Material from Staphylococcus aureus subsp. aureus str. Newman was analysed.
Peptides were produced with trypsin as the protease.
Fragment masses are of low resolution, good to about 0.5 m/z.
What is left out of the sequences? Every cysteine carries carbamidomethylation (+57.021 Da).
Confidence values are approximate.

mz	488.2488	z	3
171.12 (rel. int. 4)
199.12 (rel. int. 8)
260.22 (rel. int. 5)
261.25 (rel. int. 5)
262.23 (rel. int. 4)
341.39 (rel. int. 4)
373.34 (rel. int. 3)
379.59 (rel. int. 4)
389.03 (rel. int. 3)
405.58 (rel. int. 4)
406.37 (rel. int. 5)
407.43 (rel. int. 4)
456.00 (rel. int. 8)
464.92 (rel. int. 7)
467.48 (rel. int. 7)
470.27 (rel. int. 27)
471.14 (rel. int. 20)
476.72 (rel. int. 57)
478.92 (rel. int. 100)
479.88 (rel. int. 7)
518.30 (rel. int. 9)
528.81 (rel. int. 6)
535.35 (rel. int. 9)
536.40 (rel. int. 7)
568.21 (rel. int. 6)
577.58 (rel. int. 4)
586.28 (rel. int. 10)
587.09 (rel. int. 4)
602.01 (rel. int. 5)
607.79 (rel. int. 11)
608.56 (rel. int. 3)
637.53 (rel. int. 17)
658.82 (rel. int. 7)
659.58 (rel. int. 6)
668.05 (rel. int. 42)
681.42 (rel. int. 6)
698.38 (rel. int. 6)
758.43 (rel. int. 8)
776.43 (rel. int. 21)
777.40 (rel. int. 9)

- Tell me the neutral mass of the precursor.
  Multiplying (m/z − 1.00728) by 3 gives a neutral mass of 1461.725 Da.

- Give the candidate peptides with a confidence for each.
  KYDQYQTNFKK
Estimated confidence: 99%

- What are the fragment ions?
  518.30 b4-NH3 or y4-H2O
528.81 y8(2+)
535.35 b4
637.53 y5
668.05 y10(2+)
698.38 b5